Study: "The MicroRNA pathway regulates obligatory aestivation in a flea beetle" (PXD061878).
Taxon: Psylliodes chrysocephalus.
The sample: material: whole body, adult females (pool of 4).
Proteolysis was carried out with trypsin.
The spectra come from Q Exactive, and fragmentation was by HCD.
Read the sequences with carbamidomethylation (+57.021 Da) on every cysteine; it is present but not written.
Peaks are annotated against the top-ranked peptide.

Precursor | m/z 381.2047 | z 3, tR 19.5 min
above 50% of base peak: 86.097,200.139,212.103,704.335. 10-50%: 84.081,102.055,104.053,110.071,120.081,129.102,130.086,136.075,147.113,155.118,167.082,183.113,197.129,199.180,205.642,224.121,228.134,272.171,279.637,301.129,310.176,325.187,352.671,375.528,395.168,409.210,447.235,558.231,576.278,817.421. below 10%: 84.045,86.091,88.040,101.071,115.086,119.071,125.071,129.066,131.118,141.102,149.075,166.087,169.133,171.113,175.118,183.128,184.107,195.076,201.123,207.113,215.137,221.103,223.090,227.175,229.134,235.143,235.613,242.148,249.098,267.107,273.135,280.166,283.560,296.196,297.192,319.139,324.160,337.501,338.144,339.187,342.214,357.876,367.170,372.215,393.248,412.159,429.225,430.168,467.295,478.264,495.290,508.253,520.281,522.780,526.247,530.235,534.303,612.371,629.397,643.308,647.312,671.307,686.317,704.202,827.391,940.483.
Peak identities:
- imm E-H2O, 84.05
- imm K-NH3, 84.08
- imm L/I, 86.10
- int. GA-CO, 101.07
- imm E, 102.06
- imm H, 110.07
- int. GA, 129.07
- y_1-H2O, 129.10
- y_1-NH3, 130.09
- imm Y, 136.08
- y_1, 147.11
- int. IG, 171.11
- a_2, 184.11
- b_2-NH3, 195.08
- int. II-CO, 199.18
- int. NI-CO, 200.14
- b_2, 212.10
- y_3++, 224.12
- int. II, 227.18
- int. NI, 228.13
- int. IGA, 242.15
- int. EH-H2O, 249.10
- int. EH, 267.11
- int. HY-CO, 273.14
- y_4-H2O++, 279.64
- a_3, 297.19
- int. HY, 301.13
- y_2, 310.18
- y_5++, 324.16
- b_3, 325.19
- int. AEH, 338.14
- y_6++, 352.67
- p-NH3+++, 375.53
- int. GAEH, 395.17
- y_7++, 409.21
- y_3-H2O, 429.23
- y_3, 447.24
- a_5, 467.30
- b_5-NH3, 478.26
- b_5, 495.29
- y_9++, 522.78
- y_4, 576.28
- y_5, 647.31
- y_6-H2O, 686.32
- y_6, 704.34
- y_7, 817.42
Call: PNIIGAEHYK
Probability correct: 99%
Elemental formula: C52H80N14O15
Mass error: -0.4 ppm
Matched intensity: 74%
Backbone bonds with an ion: 9 of 9
Protein match: ATP synthase subunit beta (PSYICH_LOCUS10510, A0A9P0GE64)
Organism: Psylliodes chrysocephalus
Observed mass: 1140.592 Da
Stretches of unproven order: none